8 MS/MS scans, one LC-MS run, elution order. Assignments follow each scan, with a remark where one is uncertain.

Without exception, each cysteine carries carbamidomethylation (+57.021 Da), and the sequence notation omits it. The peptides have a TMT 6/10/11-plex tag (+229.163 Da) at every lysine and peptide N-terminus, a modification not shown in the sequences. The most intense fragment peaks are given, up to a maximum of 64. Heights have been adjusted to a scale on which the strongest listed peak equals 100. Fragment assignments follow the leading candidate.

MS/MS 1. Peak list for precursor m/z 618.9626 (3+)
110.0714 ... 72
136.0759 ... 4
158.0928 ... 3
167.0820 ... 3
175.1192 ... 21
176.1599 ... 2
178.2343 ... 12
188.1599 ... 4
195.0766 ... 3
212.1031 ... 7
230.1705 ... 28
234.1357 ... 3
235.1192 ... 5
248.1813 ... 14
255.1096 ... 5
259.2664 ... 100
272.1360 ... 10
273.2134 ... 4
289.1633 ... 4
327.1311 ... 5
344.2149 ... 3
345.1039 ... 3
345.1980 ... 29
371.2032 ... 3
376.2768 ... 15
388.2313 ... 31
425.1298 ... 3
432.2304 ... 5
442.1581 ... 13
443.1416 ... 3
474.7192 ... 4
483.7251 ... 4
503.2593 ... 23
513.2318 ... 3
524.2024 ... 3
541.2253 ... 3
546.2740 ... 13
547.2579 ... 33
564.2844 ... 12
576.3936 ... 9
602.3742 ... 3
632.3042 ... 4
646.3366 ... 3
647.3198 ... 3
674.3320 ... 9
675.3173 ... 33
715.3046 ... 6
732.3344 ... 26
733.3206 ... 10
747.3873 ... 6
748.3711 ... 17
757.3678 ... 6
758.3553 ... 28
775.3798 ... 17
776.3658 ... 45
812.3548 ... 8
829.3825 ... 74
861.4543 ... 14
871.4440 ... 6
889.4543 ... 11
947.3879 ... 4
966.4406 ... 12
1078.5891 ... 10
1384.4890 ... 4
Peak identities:
| m/z | ion |
|---|---|
| 110.07 | immonium H |
| 158.09 | y1-17 |
| 175.12 | y1 |
| 212.10 | internal-PN |
| 230.17 | cleaved tag |
| 235.12 | internal-HP |
| 272.14 | y2-17 |
| 289.16 | y2 |
| 327.13 | internal-PND |
| 345.10 | internal-NDD |
| 345.20 | b1 |
| 371.20 | y3-17 |
| 388.23 | y3 |
| 432.23 | b2 |
| 442.16 | internal-PNDD |
| 474.72 | y8-18^2 |
| 483.73 | y8^2 |
| 503.26 | y4 |
| 541.23 | internal-PNDDV |
| 547.26 | b3 |
| 647.32 | a4 |
| 675.32 | b4 |
| 715.30 | y6-17 |
| 732.33 | y6 |
| 748.37 | a5 |
| 758.36 | b5-18 |
| 776.37 | b5 |
| 812.35 | y7-17 |
| 829.38 | y7 |
| 861.45 | a6 |
| 871.44 | b6-18 |
| 889.45 | b6 |
| 966.44 | y8 |
Rank 1: N[+0.9840]SDQTIHPNDDVNR, probability 98%
Mods: deamidation on N1
Molecular formula: C72[13C]4H120N23[15N]O30
Calculated monoisotopic mass: 1853.8707 Da
Share of listed intensity explained: 67%
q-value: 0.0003
Protein: Fumarate hydratase class II (fumC, P07343)

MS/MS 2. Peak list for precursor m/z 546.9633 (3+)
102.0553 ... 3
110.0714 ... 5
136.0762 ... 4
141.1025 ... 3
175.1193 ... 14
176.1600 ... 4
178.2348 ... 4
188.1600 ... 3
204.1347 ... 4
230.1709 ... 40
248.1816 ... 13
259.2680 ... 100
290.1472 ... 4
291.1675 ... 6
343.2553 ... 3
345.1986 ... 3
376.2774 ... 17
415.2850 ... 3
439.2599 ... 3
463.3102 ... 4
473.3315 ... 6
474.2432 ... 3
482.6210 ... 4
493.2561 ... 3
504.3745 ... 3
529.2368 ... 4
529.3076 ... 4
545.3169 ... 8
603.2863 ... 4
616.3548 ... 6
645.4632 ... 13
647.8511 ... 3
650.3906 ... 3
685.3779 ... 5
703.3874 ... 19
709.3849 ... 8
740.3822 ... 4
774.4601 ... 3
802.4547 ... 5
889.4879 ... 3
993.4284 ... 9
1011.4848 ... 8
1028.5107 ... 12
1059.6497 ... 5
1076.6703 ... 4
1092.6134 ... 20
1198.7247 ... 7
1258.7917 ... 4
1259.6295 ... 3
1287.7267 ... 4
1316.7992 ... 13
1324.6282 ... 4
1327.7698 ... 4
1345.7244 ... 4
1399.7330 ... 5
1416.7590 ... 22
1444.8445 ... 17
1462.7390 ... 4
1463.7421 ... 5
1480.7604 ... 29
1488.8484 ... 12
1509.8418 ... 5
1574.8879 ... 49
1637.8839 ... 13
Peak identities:
| m/z | ion |
|---|---|
| 102.06 | immonium E |
| 175.12 | y1 |
| 230.17 | cleaved tag |
| 345.20 | b1 |
| 474.24 | b2 |
| 603.29 | b3 |
| 645.46 | y3 |
| 993.43 | b7 |
| 1637.88 | precursor |
Rank 1: DEESTSDLKR selected as M+1, probability 45%; else something unlisted, probability 55%

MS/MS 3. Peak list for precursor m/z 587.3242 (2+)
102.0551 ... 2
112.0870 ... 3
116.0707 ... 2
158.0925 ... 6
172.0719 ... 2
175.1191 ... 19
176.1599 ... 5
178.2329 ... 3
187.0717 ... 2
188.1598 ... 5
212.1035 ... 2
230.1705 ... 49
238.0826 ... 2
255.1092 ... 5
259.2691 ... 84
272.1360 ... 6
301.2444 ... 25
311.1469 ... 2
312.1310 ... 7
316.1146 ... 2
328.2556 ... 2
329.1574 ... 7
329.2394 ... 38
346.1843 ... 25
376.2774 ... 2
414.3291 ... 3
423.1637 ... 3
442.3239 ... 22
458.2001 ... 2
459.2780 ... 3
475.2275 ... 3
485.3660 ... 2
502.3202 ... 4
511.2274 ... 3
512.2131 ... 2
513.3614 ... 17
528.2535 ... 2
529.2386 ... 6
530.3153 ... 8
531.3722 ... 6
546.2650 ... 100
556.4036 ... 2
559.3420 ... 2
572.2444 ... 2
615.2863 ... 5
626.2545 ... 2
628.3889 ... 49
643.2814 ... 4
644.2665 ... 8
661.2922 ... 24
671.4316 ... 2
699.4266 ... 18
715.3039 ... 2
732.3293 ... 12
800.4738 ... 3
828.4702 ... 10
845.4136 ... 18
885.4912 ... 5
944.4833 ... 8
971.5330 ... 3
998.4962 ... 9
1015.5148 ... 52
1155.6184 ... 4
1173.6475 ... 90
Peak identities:
| m/z | ion |
|---|---|
| 102.06 | immonium E |
| 112.09 | immonium R-17 |
| 158.09 | y1-17 |
| 172.07 | internal-GN |
| 175.12 | y1 |
| 187.07 | internal-AN[+0.9840] |
| 230.17 | cleaved tag |
| 272.14 | y2-17 |
| 301.24 | a1 |
| 316.11 | internal-N[+0.9840]AE |
| 329.16 | y3-17 |
| 329.24 | b1 |
| 346.18 | y3 |
| 414.33 | a2 |
| 442.32 | b2 |
| 458.20 | y4-17 |
| 475.23 | y4 |
| 485.37 | a3 |
| 513.36 | b3 |
| 528.25 | y5-18 |
| 529.24 | y5-17 |
| 546.27 | y5 |
| 628.39 | b4 |
| 643.28 | y6-18 |
| 644.27 | y6-17 |
| 661.29 | y6 |
| 671.43 | a5 |
| 699.43 | b5 |
| 715.30 | y7-17 |
| 732.33 | y7 |
| 800.47 | a6 |
| 828.47 | b6 |
| 845.41 | y8 |
| 885.49 | b7 |
| 1173.65 | precursor |
Rank 1: VIAN[+0.9840]AEGNR, probability 99%
Mods: deamidation on N4
Molecular formula: C46[13C]4H85N14[15N]O17
Calculated monoisotopic mass: 1172.6352 Da
Share of listed intensity explained: 71%
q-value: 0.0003
Protein: Chaperone protein DnaK (dnaK, P17820)

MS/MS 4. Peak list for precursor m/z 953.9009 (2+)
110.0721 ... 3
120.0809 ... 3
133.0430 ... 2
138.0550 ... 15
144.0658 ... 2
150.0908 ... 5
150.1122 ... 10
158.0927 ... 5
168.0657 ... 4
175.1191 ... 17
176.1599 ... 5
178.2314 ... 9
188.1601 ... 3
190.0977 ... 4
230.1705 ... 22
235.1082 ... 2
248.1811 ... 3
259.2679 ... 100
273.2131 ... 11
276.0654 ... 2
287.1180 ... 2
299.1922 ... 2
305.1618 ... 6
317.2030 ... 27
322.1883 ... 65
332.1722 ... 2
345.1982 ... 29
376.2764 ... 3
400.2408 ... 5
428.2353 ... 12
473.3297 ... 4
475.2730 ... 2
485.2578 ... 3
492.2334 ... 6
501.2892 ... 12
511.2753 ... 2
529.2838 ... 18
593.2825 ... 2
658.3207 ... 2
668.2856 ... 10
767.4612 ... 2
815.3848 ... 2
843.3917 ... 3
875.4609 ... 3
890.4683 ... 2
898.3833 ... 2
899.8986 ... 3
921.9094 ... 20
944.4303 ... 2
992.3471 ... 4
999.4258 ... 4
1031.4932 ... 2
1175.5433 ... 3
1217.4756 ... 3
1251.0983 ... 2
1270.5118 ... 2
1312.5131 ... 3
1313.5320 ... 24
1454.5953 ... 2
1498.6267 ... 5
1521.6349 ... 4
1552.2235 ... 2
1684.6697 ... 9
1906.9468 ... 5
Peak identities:
| m/z | ion |
|---|---|
| 120.08 | immonium F |
| 133.04 | immonium C(cam) |
| 158.09 | y1-17 |
| 175.12 | y1 |
| 230.17 | cleaved tag |
| 305.16 | y2-17 |
| 317.20 | a1 |
| 322.19 | y2 |
| 345.20 | b1 |
| 428.24 | b2-64 |
| 492.23 | b2 |
| 529.28 | b3-64 |
| 593.28 | b3 |
| 668.29 | y5 |
| 843.39 | b6-64 |
| 898.38 | y7 |
| 999.43 | y8 |
| 1313.53 | y11 |
Rank 1: DM[+15.9949]TPGCTTEACDFR selected as M+1, probability 99%
Mods: oxidation on M2
Molecular formula: C73[13C]4H121N20[15N]O29S3
Calculated monoisotopic mass: 1904.7906 Da
Share of listed intensity explained: 46%
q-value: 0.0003
Protein: Peroxiredoxin Bcp (ygaF, Q796Y8)

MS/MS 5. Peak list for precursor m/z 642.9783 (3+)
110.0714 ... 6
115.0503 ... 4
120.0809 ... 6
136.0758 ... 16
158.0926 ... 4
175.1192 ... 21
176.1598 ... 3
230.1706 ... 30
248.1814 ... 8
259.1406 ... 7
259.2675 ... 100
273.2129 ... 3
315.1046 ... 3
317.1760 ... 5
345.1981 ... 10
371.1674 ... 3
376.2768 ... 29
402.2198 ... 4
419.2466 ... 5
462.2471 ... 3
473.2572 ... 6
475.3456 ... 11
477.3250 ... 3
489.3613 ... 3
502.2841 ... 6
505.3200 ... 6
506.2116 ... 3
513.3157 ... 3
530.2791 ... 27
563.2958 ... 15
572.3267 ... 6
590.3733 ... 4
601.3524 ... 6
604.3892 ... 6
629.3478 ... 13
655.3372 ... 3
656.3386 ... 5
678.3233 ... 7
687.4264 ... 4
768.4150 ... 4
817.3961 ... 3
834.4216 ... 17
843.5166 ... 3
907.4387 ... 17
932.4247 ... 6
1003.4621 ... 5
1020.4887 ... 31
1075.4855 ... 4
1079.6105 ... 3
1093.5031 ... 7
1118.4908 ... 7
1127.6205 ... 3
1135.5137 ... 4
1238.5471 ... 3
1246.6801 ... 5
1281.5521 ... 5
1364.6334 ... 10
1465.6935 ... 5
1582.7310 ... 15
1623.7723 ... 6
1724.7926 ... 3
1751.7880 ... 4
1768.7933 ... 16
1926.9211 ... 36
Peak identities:
| m/z | ion |
|---|---|
| 136.08 | immonium Y |
| 158.09 | y1-17 |
| 175.12 | y1 |
| 230.17 | cleaved tag |
| 259.14 | y2-17 |
| 345.20 | b1 |
| 402.22 | b2 |
| 462.25 | y3 |
| 502.28 | a3 |
| 530.28 | b3 |
| 563.30 | y4 |
| 601.35 | a4 |
| 629.35 | b4 |
| 678.32 | y5 |
| 817.40 | y6-17 |
| 834.42 | y6 |
| 907.44 | b6 |
| 932.42 | y7-17 |
| 1003.46 | y8-17 |
| 1020.49 | y8 |
| 1075.49 | b8-18 |
| 1093.50 | b8 |
| 1118.49 | y9-17 |
| 1135.51 | y9 |
| 1281.55 | y10-17 |
| 1364.63 | b10 |
| 1582.73 | y13 |
| 1926.92 | precursor |
Rank 1: N[+0.9840]GQVYDADRDTWTR, probability 99%
Mods: deamidation on N1
Molecular formula: C79[13C]4H124N23[15N]O29
Calculated monoisotopic mass: 1925.9071 Da
Share of listed intensity explained: 54%
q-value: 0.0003
Protein: Fe(3+)-citrate-binding protein YfmC (yfmC, O34348)

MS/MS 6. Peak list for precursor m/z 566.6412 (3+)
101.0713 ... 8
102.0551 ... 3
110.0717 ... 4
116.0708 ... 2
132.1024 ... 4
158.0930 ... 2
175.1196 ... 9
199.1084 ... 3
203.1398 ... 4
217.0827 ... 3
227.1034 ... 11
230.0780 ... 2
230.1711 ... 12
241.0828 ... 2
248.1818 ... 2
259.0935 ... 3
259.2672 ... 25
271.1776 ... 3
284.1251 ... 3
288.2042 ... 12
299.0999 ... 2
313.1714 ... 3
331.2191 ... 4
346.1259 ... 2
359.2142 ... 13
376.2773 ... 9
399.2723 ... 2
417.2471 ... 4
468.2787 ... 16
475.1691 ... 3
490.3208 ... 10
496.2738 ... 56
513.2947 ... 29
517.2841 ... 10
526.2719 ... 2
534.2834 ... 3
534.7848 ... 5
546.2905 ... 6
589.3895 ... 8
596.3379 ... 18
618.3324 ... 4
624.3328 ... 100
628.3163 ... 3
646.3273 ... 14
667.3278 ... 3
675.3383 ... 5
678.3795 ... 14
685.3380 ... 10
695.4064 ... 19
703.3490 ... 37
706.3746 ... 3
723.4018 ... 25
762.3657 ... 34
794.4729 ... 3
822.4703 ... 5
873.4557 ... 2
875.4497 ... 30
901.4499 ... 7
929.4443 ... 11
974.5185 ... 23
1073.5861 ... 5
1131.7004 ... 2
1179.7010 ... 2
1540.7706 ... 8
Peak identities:
| m/z | ion |
|---|---|
| 101.07 | immonium Q |
| 102.06 | immonium E |
| 110.07 | immonium H |
| 158.09 | y1-17 |
| 175.12 | y1 |
| 217.08 | internal-SE |
| 230.17 | cleaved tag |
| 241.08 | internal-EE-18 |
| 259.09 | internal-EE |
| 271.18 | y2-17 |
| 288.20 | y2 |
| 331.22 | a1 |
| 346.13 | internal-SEE |
| 359.21 | b1 |
| 417.25 | y3 |
| 468.28 | b6^2 |
| 475.17 | internal-SEEE |
| 496.27 | b2 |
| 546.29 | y4 |
| 596.34 | a3 |
| 624.33 | b3 |
| 675.34 | y5 |
| 695.41 | a4 |
| 706.37 | b4-17 |
| 723.40 | b4 |
| 762.37 | y6 |
| 794.47 | a5 |
| 822.47 | b5 |
| 875.45 | y7 |
| 974.52 | y8 |
| 1073.59 | y9 |
Rank 1: EHQVVISEEELR selected as M+1, probability 99%
Mods: only the fixed ones
Molecular formula: C70[13C]4H122N19[15N]O25
Calculated monoisotopic mass: 1695.8995 Da
Share of listed intensity explained: 63%
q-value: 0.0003
Protein: UPF0053 protein YugS (yugS, O05241)

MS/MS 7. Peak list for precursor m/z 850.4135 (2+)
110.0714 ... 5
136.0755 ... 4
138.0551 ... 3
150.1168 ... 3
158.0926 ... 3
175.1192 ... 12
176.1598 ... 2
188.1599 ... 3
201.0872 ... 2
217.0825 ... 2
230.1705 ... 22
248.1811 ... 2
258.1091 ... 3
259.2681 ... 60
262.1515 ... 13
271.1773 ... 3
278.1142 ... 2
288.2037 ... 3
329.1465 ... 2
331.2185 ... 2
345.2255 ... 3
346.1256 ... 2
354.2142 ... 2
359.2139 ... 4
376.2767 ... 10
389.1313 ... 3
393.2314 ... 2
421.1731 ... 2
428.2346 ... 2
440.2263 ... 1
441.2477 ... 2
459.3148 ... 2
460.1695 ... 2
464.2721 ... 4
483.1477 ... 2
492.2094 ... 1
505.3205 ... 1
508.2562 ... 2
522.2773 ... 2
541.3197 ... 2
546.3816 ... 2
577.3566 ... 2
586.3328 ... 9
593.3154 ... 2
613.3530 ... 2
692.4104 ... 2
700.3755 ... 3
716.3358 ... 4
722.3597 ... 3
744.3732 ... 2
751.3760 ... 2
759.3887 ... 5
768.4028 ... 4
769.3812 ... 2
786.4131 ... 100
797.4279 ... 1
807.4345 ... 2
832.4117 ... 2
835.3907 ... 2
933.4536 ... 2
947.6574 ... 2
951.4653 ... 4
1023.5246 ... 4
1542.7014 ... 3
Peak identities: no assignments
Rank 1: not identified

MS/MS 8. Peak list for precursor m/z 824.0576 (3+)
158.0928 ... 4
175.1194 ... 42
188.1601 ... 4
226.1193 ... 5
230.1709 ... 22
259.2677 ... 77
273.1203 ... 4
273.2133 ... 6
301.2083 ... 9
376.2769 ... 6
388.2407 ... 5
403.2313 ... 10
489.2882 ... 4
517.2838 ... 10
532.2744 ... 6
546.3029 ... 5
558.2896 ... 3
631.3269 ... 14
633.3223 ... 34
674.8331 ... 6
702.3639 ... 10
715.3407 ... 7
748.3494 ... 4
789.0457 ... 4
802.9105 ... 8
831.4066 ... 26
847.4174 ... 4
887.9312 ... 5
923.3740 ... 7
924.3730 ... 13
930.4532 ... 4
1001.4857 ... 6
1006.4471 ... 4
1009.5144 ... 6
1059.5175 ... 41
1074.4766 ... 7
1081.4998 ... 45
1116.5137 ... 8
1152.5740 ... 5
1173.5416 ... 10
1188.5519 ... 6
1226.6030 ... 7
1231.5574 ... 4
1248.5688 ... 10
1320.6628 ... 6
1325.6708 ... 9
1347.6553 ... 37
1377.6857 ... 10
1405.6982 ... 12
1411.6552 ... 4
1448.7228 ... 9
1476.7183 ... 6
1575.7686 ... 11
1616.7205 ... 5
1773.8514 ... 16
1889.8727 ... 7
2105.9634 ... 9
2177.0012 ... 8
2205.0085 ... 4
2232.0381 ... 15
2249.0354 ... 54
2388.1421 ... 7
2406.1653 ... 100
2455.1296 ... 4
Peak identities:
| m/z | ion |
|---|---|
| 158.09 | y1-17 |
| 175.12 | y1 |
| 230.17 | cleaved tag |
| 273.12 | y2-17 |
| 273.21 | a1 |
| 301.21 | b1 |
| 388.24 | b2 |
| 403.23 | y3 |
| 489.29 | a3 |
| 517.28 | b3 |
| 532.27 | y4 |
| 631.33 | b4 |
| 633.32 | y5 |
| 702.36 | b5 |
| 748.35 | y6 |
| 831.41 | b6 |
| 847.42 | y7 |
| 930.45 | y8-64 |
| 1081.50 | b8 |
| 1226.60 | y11-64 |
| 1325.67 | y12-64 |
| 1448.72 | a12 |
| 1476.72 | b12 |
| 1575.77 | y14-64 |
| 1773.85 | b15-64 |
| 2105.96 | y19-64 |
Rank 1: ASENAEIDVPQAM[+15.9949]VDTELDR plus a sodium ion in place of a proton (+21.982 Da), site not determined, probability 90%
Protein: Trigger factor (tig, P80698)

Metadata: Source species: Bacillus subtilis PY79. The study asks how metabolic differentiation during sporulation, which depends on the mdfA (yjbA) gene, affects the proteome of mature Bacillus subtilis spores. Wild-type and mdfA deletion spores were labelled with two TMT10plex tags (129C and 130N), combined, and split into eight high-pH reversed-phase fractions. Recorded for this sample: strain: PY79; material: mature spores; extract: high pH reversed-phase peptide fraction; fraction: 1. The peptides come from proteins digested with trypsin. The mass spectrometer was Orbitrap Fusion.